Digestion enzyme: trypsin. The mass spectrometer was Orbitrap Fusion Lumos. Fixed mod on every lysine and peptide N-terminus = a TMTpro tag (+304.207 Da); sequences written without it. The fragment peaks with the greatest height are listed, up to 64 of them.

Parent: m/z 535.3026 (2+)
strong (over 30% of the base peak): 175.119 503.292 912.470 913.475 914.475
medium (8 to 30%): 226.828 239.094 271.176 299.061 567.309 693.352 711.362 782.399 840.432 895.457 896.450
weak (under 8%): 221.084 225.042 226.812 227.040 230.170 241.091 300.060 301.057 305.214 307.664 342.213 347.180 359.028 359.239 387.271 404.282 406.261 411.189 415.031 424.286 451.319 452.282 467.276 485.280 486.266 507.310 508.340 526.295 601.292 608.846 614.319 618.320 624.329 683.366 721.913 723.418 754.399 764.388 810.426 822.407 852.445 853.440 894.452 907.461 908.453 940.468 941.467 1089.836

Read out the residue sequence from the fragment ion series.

For the precursor at m/z 535.3026 in charge state 2+, the neutral mass is 1068.591 Da.

y ions: C-terminus first, starting mass water plus a proton (19.018):
y1 175.119: +156.101 = R
y3 359.239: +184.120 = possibly A + L/I
y5 503.292: +144.053 = possibly G + S
y6 618.320: +115.028 = D
Final y -> MH+: 451.28 = F with the terminal +304.21

For the b series, read from the N-terminus and start from a proton (1.007):
b1 452.282: +451.275 = F with the terminal +304.21
b2 567.309: +115.027 = D
b3 624.329: +57.020 = G
b4 711.362: +87.033 = S
b5 782.399: +71.037 = A
Interval from the last b ion to the full peptide (MH+ less H2O): 269.19 = possibly L/I + R

Joining the ladders at b 782.399 and y 175.119: 113.09 = L/I

The peptide comes out as FDGSALR, calculated mass 1068.589 Da. The mass differences alone cannot distinguish L from I.

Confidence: 0.99
Peak assignments: 503.292 is y5; 175.119 is y1; 782.399 is b5; 711.362 is b4; 567.309 is b2; 271.176 is y2-17; 693.352 is b4-18; 754.399 is a5; 618.320 is y6; 305.214 is whole tag; 624.329 is b3; 526.295 is precursor-18(2+); 486.266 is y5-17; 764.388 is b5-18; 452.282 is b1; 601.292 is y6-17; 485.280 is y5-18; 342.213 is y3-17; 359.239 is y3; 683.366 is a4; 424.286 is a1